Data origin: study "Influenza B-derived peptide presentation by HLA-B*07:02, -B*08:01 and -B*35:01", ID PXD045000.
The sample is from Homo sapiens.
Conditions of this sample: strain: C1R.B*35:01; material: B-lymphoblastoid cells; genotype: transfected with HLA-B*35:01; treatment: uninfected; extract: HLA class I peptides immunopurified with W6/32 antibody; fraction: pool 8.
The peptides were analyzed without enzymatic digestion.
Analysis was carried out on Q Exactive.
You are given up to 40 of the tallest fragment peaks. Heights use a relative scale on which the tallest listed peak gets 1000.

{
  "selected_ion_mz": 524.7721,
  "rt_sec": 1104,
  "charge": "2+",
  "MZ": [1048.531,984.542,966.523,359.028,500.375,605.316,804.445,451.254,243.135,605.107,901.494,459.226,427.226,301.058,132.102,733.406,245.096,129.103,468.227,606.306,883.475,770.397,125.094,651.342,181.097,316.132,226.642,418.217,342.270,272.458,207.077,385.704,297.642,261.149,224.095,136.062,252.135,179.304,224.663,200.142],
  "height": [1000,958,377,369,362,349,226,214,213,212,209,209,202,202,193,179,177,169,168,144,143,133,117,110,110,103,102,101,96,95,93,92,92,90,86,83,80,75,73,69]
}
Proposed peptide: M(+15.99)PAKSKEEL (near certain)
Mass error: +2.5 ppm
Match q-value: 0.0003
From protein: Trimeric intracellular cation channel type A (TMEM38A, Q9H6F2)
Position in protein: 278-286
Species: Homo sapiens
Order taken from the database: S5-E7
Assigned peaks:
* 132.102 = y1
* 181.097 = b2-CH4SO
* 243.135 = y2-H2O
* 245.096 = b2
* 252.135 = b3-CH4SO
* 261.149 = y2
* 316.132 = b3
* 451.254 = y8(2+)
* 459.226 = b8(2+)
* 605.316 = y5
* 733.406 = y6
* 770.397 = b7-H2O
* 804.445 = y7
* 901.494 = y8
* 1048.531 = p